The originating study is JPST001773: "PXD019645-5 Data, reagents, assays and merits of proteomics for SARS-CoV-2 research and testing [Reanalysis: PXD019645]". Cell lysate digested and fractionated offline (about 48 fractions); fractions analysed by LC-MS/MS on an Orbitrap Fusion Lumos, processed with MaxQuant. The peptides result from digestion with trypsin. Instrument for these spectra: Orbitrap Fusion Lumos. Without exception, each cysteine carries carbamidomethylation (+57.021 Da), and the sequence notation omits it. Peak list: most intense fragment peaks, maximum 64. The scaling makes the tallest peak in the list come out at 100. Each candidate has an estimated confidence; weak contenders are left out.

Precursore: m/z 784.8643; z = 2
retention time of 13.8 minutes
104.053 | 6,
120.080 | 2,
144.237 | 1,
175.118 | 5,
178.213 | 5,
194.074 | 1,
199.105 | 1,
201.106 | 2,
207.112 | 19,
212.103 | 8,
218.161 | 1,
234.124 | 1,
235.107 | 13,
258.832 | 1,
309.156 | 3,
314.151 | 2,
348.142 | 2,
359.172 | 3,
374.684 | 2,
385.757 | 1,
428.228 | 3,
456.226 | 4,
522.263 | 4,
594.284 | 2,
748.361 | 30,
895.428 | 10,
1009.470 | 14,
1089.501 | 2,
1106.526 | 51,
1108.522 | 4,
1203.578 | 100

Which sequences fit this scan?
SFMPPNFPEFAER [confident]

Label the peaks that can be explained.
ion	m/z
y1	175.118
y4	522.263
y6	748.361
y6²⁺	374.684
y7	895.428
y8	1009.470
y9	1106.526
y10	1203.578
b2	235.107
y9-NH3	1089.501
a2	207.112
int. PN	212.103
int. PPN	309.156
int. PNF	359.172
int. PPNF	456.226
imm. M	104.053
imm. F	120.080